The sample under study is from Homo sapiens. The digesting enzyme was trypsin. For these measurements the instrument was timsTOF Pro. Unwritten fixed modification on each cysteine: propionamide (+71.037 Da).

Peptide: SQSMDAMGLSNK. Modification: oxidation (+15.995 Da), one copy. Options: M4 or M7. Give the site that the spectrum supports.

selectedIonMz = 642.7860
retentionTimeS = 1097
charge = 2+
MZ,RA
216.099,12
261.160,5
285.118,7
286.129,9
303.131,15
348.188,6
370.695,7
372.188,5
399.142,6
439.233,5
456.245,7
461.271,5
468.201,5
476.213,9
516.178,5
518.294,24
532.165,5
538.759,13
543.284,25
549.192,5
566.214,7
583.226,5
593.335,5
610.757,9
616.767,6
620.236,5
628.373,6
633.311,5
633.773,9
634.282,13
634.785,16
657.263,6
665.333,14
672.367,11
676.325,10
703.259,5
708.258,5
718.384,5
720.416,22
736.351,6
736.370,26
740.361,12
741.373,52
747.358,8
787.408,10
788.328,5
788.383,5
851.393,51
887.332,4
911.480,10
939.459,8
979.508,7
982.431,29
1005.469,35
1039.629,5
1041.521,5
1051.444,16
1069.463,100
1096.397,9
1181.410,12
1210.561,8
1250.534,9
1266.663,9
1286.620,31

On the basis of y6 at 665.333, y7 at 736.370 and y8 at 851.393, the site that fits is M7, not M4. Answer: M7 (SQSMDAM[Oxidation]GLSNK).

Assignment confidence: 0.99
Annotation: y10 at 1069.463, y8 at 851.393, y10-CH4SO at 1005.469, y9 at 982.431, y7 at 736.370, y5 at 518.294, y10-H2O at 1051.444, b3 at 303.131, y6 at 665.333, b2 at 216.099, y7-CH4SO at 672.367, parent-H2O(2+) at 633.773, b3-H2O at 285.118, y3 at 348.188, b5 at 549.192, b5-NH3 at 532.165, b6 at 620.236, y2 at 261.160, int. GLSN at 372.188, y4 at 461.271